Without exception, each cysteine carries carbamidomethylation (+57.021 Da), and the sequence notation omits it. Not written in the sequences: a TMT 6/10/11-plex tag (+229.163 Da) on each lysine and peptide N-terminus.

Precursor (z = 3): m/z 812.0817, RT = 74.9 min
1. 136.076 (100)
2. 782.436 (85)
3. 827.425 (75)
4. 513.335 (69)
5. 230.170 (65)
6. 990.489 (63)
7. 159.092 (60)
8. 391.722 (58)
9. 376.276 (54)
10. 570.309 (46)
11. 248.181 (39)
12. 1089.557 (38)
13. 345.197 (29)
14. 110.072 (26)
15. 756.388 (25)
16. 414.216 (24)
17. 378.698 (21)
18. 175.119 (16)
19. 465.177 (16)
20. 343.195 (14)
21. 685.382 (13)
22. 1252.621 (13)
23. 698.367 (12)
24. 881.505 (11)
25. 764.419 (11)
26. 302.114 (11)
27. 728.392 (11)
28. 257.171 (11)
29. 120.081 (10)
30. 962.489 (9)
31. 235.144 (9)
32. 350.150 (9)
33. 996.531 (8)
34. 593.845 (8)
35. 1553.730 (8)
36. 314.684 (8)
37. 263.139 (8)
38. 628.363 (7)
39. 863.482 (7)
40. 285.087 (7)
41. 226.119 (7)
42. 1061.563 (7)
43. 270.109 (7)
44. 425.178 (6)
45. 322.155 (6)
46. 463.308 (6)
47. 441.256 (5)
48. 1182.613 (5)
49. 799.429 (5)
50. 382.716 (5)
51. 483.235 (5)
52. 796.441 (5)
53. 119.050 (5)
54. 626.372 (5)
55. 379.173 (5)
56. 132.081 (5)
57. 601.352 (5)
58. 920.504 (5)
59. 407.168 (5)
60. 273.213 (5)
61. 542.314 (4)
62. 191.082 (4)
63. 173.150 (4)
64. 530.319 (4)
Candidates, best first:
* DPQWAYVYWDVPGDHK (99%)
Formula: C110[13C]8H162N24[15N]2O30
Intensity explained: 83%
Bonds covered: 14 of 15
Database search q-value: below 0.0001
Neutral mass: 2433.223 Da
Stretches of unproven order: P2-Q3
Peak assignments: 376.276 -> y1 +K, 513.335 -> y2 +H, 257.171 -> y2++, 628.363 -> y3 +D, 314.684 -> y3++, 685.382 -> y4 +G, 343.195 -> y4++, 782.436 -> y5 +P, 391.722 -> y5++, 881.505 -> y6 +V, 441.256 -> y6++, 996.531 -> y7 +D, 1182.613 -> y8 +W, 345.197 -> b1 +D, 570.309 -> b3 +PQ, 756.388 -> b4 +W, 827.425 -> b5 +A, 990.489 -> b6 +Y, 1089.557 -> b7 +V, 1252.621 -> b8 +Y, 1553.730 -> b10 +WD, 764.419 -> y5-H2O, 382.716 -> y5-H2O++, 542.314 -> a3, 728.392 -> a4, 799.429 -> a5, 962.489 -> a6, 1061.563 -> a7, 226.119 -> internal PQ, 235.144 -> internal YV-CO, 263.139 -> internal YV, 270.109 -> internal PGD, 302.114 -> internal WD, 322.155 -> internal YW-CO, 350.150 -> internal YW, 407.168 -> internal PGDH, 465.177 -> internal YWD, 483.235 -> internal PQWA, 110.072 -> imm H, 136.076 -> imm Y, 159.092 -> imm W, 230.170 -> cleaved tag

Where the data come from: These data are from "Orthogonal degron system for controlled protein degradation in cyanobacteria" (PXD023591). In terms of species, the sample is from Synechococcus elongatus PCC 7942 = FACHB-805. Sample conditions: strain: PCC 7942; method: TMT labelling, nanoLC-MS/MS Q Exactive HF-X, HCD DDA; mixed conditions: uninduced, 2 h induced, 4 h induced degron system (3 replicates each). Digestion protease: trypsin.